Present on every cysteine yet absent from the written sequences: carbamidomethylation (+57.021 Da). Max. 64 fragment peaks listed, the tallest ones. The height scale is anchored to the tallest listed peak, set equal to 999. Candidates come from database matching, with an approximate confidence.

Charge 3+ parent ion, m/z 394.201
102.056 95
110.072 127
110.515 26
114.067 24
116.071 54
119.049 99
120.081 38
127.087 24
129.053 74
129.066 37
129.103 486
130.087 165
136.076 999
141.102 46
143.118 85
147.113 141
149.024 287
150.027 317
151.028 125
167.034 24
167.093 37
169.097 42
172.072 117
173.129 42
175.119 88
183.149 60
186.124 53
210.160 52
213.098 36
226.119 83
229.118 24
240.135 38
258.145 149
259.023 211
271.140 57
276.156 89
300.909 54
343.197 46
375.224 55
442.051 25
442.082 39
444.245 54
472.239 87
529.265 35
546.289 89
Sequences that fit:
* KVDEYGNVEK (very strong)
Modified residues: none; Theoretical neutral mass: 1179.5772 Da; Cleavages seen: 6 of 9; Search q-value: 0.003; Order not fixed by the main ion series: K1-D3, G6-N7
Peaks accounted for: E immonium 102.056; y1-H2O 129.103; y1-NH3 130.087; Y immonium 136.076; y1 147.113; b2-H2O 210.160; y2-H2O 258.145; int GNV 271.140; y2 276.156; b3 343.197; y3 375.224; a4 444.245; b4 472.239; y5-NH3 529.265; y5 546.289

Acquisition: The proteins had been digested by trypsin.